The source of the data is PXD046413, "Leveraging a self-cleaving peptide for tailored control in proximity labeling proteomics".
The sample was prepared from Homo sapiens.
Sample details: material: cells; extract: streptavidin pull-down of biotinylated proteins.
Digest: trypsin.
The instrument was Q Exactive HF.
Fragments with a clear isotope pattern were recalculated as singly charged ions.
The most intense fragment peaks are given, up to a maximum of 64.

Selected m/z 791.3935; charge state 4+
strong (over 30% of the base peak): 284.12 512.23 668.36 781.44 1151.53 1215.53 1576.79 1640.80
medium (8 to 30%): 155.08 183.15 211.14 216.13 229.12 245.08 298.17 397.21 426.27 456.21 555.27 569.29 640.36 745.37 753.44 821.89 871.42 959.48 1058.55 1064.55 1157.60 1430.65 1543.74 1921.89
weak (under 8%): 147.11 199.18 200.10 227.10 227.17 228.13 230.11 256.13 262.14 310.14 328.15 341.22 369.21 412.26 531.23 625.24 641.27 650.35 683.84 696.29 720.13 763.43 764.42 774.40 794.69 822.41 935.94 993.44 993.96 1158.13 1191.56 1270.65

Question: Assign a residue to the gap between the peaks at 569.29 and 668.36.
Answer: Spacing 99.07 -> valine (V), residue mass 99.07.

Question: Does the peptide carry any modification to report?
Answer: Yes. To report: oxidation on M26.

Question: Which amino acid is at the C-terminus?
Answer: Lysine, i.e. K.

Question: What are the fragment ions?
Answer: y1 (147.11), y2 (262.14), y5 (625.24), y6 (696.29), y9^2 (531.23), y11 (1215.53), y13 (1430.65), y14 (1543.74), y15 (1640.80), y16^2 (871.42), y17^2 (935.94), y18^2 (993.44), y22^2 (1191.56), b2 (211.14), b5 (569.29), b6 (668.36), b7 (781.44), b10 (1064.55), y7-64 (745.37), y11-64 (1151.53), y15-64 (1576.79), b6-18 (650.35), b7-18 (763.43), b7-17 (764.42), a2 (183.15), a6 (640.36), internal-PG (155.08), internal-SK (216.13), internal-PE (227.10), internal-QV (228.13), internal-ID (229.12), internal-TQ (230.11), internal-DE (245.08), internal-PGE (284.12), internal-PLS (298.17), internal-PET (328.15), internal-QVL (341.22), internal-LPGE (397.21), internal-PLSK (426.27), internal-PETQ (456.21), internal-PGEID (512.23), internal-PETQV (555.27)

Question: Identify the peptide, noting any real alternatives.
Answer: LPETQVLPGEIDETPLSKPGHDLASM(ox)EDK
Assignment confidence: 99%
Other contenders: none found